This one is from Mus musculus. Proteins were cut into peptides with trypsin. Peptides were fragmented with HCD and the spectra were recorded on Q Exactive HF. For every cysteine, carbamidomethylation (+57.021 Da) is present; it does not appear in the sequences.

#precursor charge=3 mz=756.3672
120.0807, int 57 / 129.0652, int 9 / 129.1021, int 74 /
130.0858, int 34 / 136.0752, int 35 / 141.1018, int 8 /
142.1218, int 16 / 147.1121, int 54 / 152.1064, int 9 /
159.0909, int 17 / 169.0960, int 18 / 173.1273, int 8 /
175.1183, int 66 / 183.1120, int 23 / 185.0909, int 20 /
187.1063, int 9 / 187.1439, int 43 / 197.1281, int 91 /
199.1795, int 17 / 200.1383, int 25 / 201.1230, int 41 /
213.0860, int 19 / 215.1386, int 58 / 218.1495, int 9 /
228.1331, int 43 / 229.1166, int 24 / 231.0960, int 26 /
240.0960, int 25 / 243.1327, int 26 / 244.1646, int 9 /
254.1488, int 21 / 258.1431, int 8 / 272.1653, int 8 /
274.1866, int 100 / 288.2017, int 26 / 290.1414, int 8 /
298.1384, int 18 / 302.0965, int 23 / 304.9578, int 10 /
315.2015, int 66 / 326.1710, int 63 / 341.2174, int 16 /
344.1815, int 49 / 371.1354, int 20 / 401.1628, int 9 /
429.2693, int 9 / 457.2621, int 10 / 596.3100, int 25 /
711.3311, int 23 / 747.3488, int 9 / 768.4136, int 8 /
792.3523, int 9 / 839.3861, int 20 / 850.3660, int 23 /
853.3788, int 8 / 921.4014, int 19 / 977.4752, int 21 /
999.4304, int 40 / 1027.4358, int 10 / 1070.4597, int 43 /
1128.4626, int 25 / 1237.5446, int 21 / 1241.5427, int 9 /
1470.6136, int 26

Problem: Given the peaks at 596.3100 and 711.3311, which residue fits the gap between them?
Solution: A difference of 115.0211 is observed; it matches aspartate (D), residue mass 115.0269.

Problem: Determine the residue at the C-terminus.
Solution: Lysine (K).

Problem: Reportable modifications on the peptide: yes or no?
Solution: Yes, report deamidation on N8.

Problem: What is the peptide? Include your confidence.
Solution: {"LTEILNLN[Deamidated]GEVACQDSGHPAK": 0.90}

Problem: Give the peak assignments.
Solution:
| m/z | ion |
|---|---|
| 147.11 | y_1+ |
| 218.15 | y_2+ |
| 315.20 | y_3+ |
| 596.31 | y_6+ |
| 711.33 | y_7+ |
| 839.39 | y_8+ |
| 999.43 | y_9+ |
| 1070.46 | y_10+ |
| 1470.61 | y_14+ |
| 792.35 | y_15++ |
| 215.14 | b_2+ |
| 344.18 | b_3+ |
| 457.26 | b_4+ |
| 129.10 | y_1-H2O+ |
| 130.09 | y_1-NH3+ |
| 200.14 | y_2-H2O+ |
| 201.12 | y_2-NH3+ |
| 290.14 | y_6-NH3++ |
| 197.13 | b_2-H2O+ |
| 326.17 | b_3-H2O+ |
| 187.14 | a_2+ |
| 429.27 | a_4+ |
| 141.10 | internal PA-CO |
| 169.10 | internal PA |
| 213.09 | internal TE-H2O |
| 228.13 | internal LN |
| 229.12 | internal LN[Deamidated] |
| 231.10 | internal TE |
| 243.13 | internal EI |
| 302.10 | internal N[Deamidated]GE |
| 341.22 | internal ILN |
| 401.16 | internal N[Deamidated]GEV |

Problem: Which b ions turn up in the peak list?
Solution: b2, b3 and b4.

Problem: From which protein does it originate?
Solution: RING finger and SPRY domain-containing protein 1 (Rspry1, Q8BVR6), residues 178 to 198.

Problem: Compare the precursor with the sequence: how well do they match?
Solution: The error is -4.5 ppm relative to the theoretical m/z of 756.3706.